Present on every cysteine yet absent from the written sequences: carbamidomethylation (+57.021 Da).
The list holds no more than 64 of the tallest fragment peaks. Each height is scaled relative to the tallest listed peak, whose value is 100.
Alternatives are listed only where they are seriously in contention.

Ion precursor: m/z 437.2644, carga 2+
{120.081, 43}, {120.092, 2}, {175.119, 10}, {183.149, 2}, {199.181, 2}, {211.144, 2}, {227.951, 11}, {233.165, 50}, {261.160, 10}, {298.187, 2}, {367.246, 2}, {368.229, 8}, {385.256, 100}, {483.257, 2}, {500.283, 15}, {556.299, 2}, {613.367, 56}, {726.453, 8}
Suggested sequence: FLDLPIR
Reliability: 60%
Competing matches: FLLDPIR, probability 35%
Two adjacent residues could be the other way round.
Neutral mass: 872.514 Da
Ion assignments (top candidate): y1 = 175.119 | y3 = 385.256 | y5 = 613.367 | y6 = 726.453 | b2 = 261.160 | y3-H2O = 367.246 | y3-NH3 = 368.229 | a2 = 233.165 | int. LP-CO = 183.149 | int. LP = 211.144 | Imm-F = 120.081

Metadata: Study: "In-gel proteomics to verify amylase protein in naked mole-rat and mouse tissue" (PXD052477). The study's record names Mus musculus and Heterocephalus glaber. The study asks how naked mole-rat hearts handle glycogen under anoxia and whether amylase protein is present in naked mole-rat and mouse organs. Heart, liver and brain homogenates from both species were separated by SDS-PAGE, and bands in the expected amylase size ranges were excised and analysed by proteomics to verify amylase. Experimental condition: extract: in-gel tryptic digest. The proteins were cleaved with trypsin. Acquired on Orbitrap Exploris 480 with HCD.